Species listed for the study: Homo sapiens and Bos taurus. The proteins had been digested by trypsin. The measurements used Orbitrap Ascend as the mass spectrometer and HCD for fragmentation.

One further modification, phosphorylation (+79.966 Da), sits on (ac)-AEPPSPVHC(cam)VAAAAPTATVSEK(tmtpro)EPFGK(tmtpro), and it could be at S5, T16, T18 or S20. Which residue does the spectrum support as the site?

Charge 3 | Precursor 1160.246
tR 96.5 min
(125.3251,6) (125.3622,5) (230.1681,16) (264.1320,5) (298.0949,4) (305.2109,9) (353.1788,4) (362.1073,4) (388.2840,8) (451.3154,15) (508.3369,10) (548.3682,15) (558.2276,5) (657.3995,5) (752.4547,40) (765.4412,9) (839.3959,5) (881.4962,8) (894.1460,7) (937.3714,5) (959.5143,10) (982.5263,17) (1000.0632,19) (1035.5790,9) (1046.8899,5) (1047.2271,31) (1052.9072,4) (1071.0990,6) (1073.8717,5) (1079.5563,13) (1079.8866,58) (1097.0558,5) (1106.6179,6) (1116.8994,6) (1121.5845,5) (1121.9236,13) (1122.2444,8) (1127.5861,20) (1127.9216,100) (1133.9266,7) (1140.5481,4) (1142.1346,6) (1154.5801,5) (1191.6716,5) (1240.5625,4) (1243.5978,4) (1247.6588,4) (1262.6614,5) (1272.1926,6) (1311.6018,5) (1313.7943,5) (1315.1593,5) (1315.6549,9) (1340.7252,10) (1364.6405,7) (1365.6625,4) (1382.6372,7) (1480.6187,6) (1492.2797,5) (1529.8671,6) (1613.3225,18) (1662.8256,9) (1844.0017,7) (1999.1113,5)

Supporting ion data: y13^2+ at 1000.0632, y14^2+ at 1035.5790 and y15^2+ at 1071.0990. Fit: S5, not T16. Compatible with y13^2+ at 1000.0632, y14^2+ at 1035.5790 and y15^2+ at 1071.0990: S5. Not compatible: T18. The observation of y8^2+ at 765.4412, y13^2+ at 1000.0632 and y14^2+ at 1035.5790 is consistent with S5 and inconsistent with S20. The residue carrying it is S5: (ac)-AEPPS(ph)PVHC(cam)VAAAAPTATVSEK(tmtpro)EPFGK(tmtpro).

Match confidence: almost certain
Fragment ions: y1 at 451.3154, y2 at 508.3369, y4 at 752.4547, y5 at 881.4962, y6 at 1313.7943, y6^2+ at 657.3995, y8 at 1529.8671, y8^2+ at 765.4412, y13 at 1999.1113, y13^2+ at 1000.0632, y14^2+ at 1035.5790, y15^2+ at 1071.0990, y16^2+ at 1106.6179, y17^2+ at 1142.1346, y18^2+ at 1191.6716, y25^3+ at 1079.5563, b8 at 937.3714, b14 at 1480.6187, b8-H3PO4 at 839.3959, b12-H3PO4 at 1240.5625, b13-H3PO4 at 1311.6018, b14-H3PO4 at 1382.6372, b23-H3PO4^2+ at 1315.1593, precursor-H3PO4^3+ at 1127.5861, precursor-NH3^3+ at 1154.5801, internal PPS(ph) at 362.1073, internal PPS(ph)PV at 558.2276, cleaved tag at 305.2109, b23-H3PO4^2+ 13C at 1315.6549